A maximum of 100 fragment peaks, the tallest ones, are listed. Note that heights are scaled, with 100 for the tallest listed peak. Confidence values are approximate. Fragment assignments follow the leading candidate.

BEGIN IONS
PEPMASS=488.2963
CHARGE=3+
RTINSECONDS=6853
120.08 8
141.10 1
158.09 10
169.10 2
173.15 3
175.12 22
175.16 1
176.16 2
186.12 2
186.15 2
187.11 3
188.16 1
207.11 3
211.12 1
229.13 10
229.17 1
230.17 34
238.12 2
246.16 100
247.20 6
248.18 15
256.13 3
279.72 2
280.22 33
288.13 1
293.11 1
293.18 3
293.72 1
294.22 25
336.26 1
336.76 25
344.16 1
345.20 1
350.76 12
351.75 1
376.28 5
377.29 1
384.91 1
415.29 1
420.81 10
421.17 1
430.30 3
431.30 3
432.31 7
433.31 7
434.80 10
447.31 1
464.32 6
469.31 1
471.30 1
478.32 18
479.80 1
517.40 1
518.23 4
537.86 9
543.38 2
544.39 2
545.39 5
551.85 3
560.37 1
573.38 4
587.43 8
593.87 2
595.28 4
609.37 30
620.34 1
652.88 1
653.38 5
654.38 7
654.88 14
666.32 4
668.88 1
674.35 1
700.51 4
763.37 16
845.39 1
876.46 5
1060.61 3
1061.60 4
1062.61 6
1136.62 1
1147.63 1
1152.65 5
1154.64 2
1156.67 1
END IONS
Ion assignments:
120.08: imm F
141.10: int(PA-CO)
158.09: y1-NH3+
169.10: int(PA)
175.12: y1+
229.13: y2-NH3+
230.17: tag ion
238.12: int(PAS-H2O)
246.16: y2+
256.13: int(PAS)
294.22: b1++
344.16: y3-NH3+
350.76: b2++
421.17: int(ASFD)
434.80: b4++
469.31: b5-H2O++
478.32: b5++
518.23: int(PASFD)
551.85: b6++
587.43: b1+
595.28: y5+
609.37: b7++
666.32: y6+
700.51: b2+
763.37: y7+
876.46: y8+
Peptide: [TMT6plex]-K[TMT6plex]LPASFDAR - almost certain, 99%
Mods: a TMT 6/10/11-plex tag on the N-terminus and a TMT 6/10/11-plex tag on K1 | Elemental formula: C61[13C]8H113N15[15N]2O17 | Error: -2.6 ppm | Intensity explained: 58% | Backbone bonds with an ion: 8 of 8 | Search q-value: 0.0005 | From protein: Cathepsin B (CTSB, P07858) | Residues: 79-87 | Cleavage: one end was not made by the enzyme

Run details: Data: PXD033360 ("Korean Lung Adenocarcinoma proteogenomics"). Sample source (organism): Homo sapiens. Experimental condition: material: lung tissue; clinical group: never-smoker lung adenocarcinoma without EGFR or ALK alteration; extract: tryptic peptides, high-pH reversed-phase fraction, global proteome; fraction: 20. Enzyme used for proteolysis: trypsin. MS/MS on Q Exactive, fragmentation by HCD.